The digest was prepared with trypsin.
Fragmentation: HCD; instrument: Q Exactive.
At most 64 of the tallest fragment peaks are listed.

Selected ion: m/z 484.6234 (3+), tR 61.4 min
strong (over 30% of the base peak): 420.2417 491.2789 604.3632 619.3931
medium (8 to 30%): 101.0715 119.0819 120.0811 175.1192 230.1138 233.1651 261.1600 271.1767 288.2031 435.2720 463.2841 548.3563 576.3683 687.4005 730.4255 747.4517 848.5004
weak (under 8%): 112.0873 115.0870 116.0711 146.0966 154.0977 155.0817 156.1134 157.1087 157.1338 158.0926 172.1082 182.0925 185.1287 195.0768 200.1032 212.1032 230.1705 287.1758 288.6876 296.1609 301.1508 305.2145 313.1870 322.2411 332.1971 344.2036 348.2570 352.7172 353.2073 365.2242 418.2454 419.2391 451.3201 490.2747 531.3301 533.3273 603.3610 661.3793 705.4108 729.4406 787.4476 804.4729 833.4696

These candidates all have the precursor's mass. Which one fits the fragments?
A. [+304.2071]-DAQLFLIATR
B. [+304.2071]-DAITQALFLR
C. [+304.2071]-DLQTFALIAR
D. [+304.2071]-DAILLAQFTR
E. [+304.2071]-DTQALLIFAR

B fits best. Matching b and y ions: 3 for A, 12 for B, 4 for C, 5 for D and 4 for E.

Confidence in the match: confident
Identified fragments: 101.0715 immonium Q, 112.0873 immonium R-17, 120.0811 immonium F, 157.1087 y1-18, 157.1338 internal-AI-28, 158.0926 y1-17, 172.1082 internal-QA-28, 175.1192 y1, 185.1287 internal-AI, 200.1032 internal-QA, 212.1032 internal-TQ-18, 230.1138 internal-TQ, 233.1651 internal-LF-28, 261.1600 internal-LF, 271.1767 y2-17, 288.2031 y2, 301.1508 internal-TQA, 305.2145 cleaved tag, 313.1870 internal-QAL, 332.1971 internal-ALF, 418.2454 y3-17, 420.2417 b1, 435.2720 y3, 463.2841 a2, 491.2789 b2, 531.3301 y4-17, 548.3563 y4, 576.3683 a3, 604.3632 b3, 619.3931 y5, 687.4005 b4-18, 705.4108 b4, 730.4255 y6-17, 747.4517 y6, 833.4696 b5, 848.5004 y7